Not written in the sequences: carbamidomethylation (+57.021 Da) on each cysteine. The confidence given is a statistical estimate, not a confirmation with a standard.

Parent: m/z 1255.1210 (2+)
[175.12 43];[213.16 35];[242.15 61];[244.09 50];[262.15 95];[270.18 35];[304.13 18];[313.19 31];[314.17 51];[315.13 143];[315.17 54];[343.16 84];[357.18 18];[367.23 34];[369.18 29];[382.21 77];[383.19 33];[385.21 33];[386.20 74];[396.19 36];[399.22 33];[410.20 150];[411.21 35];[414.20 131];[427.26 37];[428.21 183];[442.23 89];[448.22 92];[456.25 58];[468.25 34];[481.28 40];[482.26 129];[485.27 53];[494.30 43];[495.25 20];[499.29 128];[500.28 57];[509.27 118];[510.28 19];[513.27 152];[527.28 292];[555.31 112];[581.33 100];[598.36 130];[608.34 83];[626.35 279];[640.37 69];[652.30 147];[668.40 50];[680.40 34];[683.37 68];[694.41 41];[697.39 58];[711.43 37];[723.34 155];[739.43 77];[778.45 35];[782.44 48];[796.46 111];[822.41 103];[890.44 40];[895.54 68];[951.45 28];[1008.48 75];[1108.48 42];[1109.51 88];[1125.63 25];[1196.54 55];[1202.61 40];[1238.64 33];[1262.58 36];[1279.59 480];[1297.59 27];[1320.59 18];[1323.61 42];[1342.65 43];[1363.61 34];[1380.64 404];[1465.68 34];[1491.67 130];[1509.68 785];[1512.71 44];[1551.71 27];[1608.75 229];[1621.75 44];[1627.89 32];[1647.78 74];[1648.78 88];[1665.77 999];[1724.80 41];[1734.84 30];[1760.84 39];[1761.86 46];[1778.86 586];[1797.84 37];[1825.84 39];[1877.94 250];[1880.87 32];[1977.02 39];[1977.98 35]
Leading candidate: no peptide assigned

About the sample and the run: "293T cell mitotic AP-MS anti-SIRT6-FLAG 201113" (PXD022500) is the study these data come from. Material from Homo sapiens was analysed. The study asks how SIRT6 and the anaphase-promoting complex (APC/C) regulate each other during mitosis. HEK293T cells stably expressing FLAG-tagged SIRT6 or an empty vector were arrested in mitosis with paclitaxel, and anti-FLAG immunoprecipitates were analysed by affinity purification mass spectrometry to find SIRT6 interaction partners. Sample conditions: strain: HEK293T; material: cells; treatment: paclitaxel (mitotic arrest); time: mitosis; medium: DMEM with 10% fetal bovine serum; extract: anti-FLAG immunoprecipitation, in-gel digest. Cleaved with trypsin. Tandem mass spectra were obtained on Q Exactive HF by means of HCD fragmentation.